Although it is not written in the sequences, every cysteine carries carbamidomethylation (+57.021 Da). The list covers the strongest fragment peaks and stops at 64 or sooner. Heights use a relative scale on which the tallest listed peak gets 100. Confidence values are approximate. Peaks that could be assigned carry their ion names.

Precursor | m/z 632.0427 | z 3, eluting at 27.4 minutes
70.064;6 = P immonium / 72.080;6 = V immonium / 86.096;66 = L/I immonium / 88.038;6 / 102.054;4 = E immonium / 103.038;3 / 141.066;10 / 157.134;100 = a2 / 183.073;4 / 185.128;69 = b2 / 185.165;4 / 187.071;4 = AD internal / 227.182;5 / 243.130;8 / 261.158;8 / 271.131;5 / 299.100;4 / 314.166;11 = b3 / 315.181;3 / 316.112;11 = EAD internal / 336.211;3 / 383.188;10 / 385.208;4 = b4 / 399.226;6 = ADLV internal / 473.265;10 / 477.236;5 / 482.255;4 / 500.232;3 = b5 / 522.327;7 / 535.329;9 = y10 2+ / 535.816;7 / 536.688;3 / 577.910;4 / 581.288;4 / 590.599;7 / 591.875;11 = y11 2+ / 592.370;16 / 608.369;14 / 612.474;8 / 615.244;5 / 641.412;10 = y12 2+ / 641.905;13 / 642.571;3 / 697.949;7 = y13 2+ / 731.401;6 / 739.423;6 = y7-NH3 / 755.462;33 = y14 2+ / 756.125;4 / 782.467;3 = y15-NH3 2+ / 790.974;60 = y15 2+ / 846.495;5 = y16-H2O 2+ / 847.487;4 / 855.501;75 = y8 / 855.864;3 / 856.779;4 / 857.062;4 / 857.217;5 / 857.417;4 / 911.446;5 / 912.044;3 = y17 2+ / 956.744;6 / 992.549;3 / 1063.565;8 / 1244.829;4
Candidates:
#1 ALEADLVLLTVSGPALRR (near certain, 99%)
Formula: C84H148N24O25; Calculated mass: 1893.1047 Da; Precursor mass error: +0.8 ppm; Bond coverage: 9 of 17; Protein's organism: Equus caballus

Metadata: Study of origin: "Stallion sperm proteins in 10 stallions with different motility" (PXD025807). The sample is from Equus caballus. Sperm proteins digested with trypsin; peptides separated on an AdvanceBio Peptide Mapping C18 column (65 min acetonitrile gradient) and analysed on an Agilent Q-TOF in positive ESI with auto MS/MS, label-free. The sample: material: spermatozoa; method: reversed-phase UHPLC, positive ESI, Q-TOF, auto MS/MS, label-free. Protease for the digest: trypsin. The data were collected using CID fragmentation.